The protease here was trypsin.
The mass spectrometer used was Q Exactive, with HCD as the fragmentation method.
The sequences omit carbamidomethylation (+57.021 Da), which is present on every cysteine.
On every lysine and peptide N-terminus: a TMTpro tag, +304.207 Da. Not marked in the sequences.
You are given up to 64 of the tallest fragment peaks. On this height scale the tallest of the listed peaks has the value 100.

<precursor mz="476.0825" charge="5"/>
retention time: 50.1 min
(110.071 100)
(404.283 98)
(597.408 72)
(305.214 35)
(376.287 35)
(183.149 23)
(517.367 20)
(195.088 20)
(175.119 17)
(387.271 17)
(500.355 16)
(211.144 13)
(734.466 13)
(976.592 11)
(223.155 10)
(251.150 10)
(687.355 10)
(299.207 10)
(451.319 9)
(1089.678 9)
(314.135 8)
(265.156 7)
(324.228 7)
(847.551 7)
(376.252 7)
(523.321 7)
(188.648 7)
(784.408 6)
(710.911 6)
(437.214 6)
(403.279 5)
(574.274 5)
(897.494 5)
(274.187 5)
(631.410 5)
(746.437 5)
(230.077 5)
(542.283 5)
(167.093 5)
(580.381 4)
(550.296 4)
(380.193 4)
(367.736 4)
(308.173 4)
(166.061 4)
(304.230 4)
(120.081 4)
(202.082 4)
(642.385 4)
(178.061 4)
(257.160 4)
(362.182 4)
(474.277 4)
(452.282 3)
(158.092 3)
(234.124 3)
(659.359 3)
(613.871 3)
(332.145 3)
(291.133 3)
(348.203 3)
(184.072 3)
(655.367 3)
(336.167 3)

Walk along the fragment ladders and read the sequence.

The precursor sits at m/z 476.0825 with charge 5+, so the neutral mass is 2375.376 Da.

y ions in order from the C-terminus, measured from water plus a proton (19.018):
y1 175.119: +156.101 = R
y2 274.187: +99.068 = V
y3 387.271: +113.084 = L/I
y4 500.355: +113.084 = L/I
y5 597.408: +97.053 = P
y6 734.466: +137.058 = H
y7 847.551: +113.085 = L/I
y8 976.592: +129.041 = E
y9 1089.678: +113.086 = L/I
What is left from the last y ion to MH+: 1286.71 = unidentified residues

With a proton (1.007) as the starting point, the b ladder from the N-terminus reads:
b1 404.283: +403.276 = V with the terminal +304.21
b2 517.367: +113.084 = L/I
b3 631.410: +114.043 = N
b4 746.437: +115.027 = D

From b 746.437, y 1089.678 and the neutral mass: 541.28 = unidentified residues

Sequence with mass gaps: VLND[541.28 Da]LELHPLLVR. Any L could be I.

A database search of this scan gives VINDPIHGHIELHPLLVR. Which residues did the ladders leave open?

PIHGH weighs 541.276, for the gap of 541.28.
Peptide mass: 2375.376 Da (calculated).

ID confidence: confident
Labelled peaks:
y1 175.119
y2 274.187
y3 387.271
y4 500.355
y5 597.408
y5 2+ 299.207
y6 734.466
y6 2+ 367.736
y7 847.551
y8 976.592
y9 1089.678
y10 2+ 613.871
y11 2+ 642.385
y12 2+ 710.911
y12 3+ 474.277
b1 404.283
b2 517.367
b3 631.410
b4 746.437
y1-NH3 158.092
y2-NH3 257.160
y5-NH3 580.381
a1 376.287
HG-CO internal 167.093
PI-CO internal 183.149
HG internal 195.088
ND-CO internal 202.082
PI internal 211.144
IH-CO internal 223.155
ND internal 230.077
IH internal 251.150
IHG internal 308.173
PLL internal 324.228
HGH internal 332.145
PIH internal 348.203
HIE-H2O internal 362.182
HIE internal 380.193
GHIE internal 437.214
PIHGH internal 542.283
PIHGHI internal 655.367
imm(H) 110.071
cleaved tag 305.214